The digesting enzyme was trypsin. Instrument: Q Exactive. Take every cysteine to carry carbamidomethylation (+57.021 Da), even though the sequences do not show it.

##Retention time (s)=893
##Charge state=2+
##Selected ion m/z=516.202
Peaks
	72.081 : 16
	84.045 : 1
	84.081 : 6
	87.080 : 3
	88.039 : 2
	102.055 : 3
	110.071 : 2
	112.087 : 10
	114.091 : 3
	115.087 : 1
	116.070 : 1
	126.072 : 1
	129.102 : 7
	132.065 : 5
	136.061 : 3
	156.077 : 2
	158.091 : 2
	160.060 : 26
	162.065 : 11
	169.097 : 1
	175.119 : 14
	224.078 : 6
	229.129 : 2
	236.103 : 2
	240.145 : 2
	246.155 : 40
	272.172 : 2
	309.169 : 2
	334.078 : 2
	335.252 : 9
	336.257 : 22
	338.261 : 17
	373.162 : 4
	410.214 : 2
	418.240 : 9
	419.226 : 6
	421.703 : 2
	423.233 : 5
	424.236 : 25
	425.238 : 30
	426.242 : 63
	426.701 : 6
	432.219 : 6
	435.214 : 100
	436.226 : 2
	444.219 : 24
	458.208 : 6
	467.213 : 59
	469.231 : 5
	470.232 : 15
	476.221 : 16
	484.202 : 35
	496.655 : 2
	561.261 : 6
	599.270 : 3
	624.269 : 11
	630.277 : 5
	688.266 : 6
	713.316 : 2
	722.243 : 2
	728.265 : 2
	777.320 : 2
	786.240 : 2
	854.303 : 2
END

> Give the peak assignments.
immonium E-H2O (84.045); immonium E (102.055); immonium R-NH3 (112.087); y1-NH3 (158.091); y1 (175.119); y2-NH3 (229.129); b2-CH4SO (240.145); y2 (246.155); b3-H3PO4 (373.162); y4 (432.219); precursor-H3PO4^2+ (467.213); precursor-CH4SO^2+ (484.202); y5 (561.261); y6-H3PO4 (630.277); b6-H3PO4 (688.266); y6 (728.265); y7-H3PO4 (777.320); b6 (786.240)

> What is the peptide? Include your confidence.
#1 RM(ox)S(ph)EGEAR | 99%

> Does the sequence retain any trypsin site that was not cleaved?
Cleavage did not occur after R1; the total is 1.

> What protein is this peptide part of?
Erythrocyte membrane protein band 4.1 like 1 (EPB41L1, F6UAX5, Macaca mulatta), residues 1139 to 1146; it is shared, with other genes numbering 1.